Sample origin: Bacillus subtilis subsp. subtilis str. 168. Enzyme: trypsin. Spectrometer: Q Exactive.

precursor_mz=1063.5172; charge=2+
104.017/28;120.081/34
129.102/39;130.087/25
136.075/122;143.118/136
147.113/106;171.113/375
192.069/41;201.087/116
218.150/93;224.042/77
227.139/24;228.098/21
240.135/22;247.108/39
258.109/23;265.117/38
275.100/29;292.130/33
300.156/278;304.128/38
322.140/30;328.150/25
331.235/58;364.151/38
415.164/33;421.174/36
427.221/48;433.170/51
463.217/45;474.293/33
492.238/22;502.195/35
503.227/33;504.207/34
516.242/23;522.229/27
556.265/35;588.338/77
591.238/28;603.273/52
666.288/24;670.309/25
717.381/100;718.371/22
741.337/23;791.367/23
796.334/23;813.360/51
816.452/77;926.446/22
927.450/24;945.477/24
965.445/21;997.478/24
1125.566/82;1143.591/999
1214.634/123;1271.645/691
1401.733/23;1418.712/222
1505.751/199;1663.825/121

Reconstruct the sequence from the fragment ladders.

A neutral mass of 2125.020 Da follows from the precursor at m/z 1063.5172 with charge 2+.

Starting from water plus a proton (19.018), the y series reads from the C-terminus:
y1 147.113: +128.095 = K
y2 218.150: +71.037 = A
y3 331.235: +113.085 = L/I
y4 474.293: +143.058 = E(+14.02)
y5 588.338: +114.045 = N
y6 717.381: +129.043 = E
y7 816.452: +99.071 = V
y8 945.477: +129.025 = E
y10 1143.591: +198.114 = a gap, perhaps P + T
y11 1214.634: +71.043 = A
y12 1271.645: +57.011 = G
y13 1418.712: +147.067 = F
y14 1505.751: +87.039 = S
y16 1663.825: +158.074 = a gap, perhaps A + S, or G + T
Intact peptide (MH+) less the final y ion: 462.20 = an unread stretch

Reading from the N-terminal end, the b series starts at a proton (1.007):
b2 171.113: +170.106 = a gap, perhaps A + V, or G + L/I
b3 300.156: +129.043 = E
b4 463.217: +163.061 = Y

Partial sequence: {170.106}EY{158.074}SFGA{198.114}EVENE[+14.0157]LAK. L is written for L/I.

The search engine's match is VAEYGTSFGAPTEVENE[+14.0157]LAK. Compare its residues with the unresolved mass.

- VA: calculated 170.106, observed 170.106
- GT: calculated 158.069, observed 158.074
- PT: calculated 198.100, observed 198.114
Whole peptide: calculated 2125.022 Da, measured 2125.020.

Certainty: probable, 90%
Fragment annotation: 120.081 (Imm-F); 129.102 (y1-H2O); 130.087 (y1-NH3); 136.075 (Imm-Y); 143.118 (a2); 147.113 (y1); 171.113 (b2); 201.087 (int. AE); 218.150 (y2); 258.109 (int. NE[+14.0157]); 292.130 (int. SFG); 300.156 (b3); 304.128 (int. YGT-H2O); 322.140 (int. YGT); 328.150 (int. PTE); 331.235 (y3); 364.151 (int. AEY); 421.174 (int. AEYG); 427.221 (int. PTEV); 463.217 (b4); 474.293 (y4); 556.265 (int. PTEVE); 588.338 (y5); 603.273 (b6-H2O); 670.309 (int. PTEVEN); 717.381 (y6); 816.452 (y7); 945.477 (y8); 965.445 (b10-H2O); 1125.566 (y10-H2O); 1143.591 (y10); 1214.634 (y11); 1271.645 (y12); 1418.712 (y13); 1505.751 (y14); 1663.825 (y16)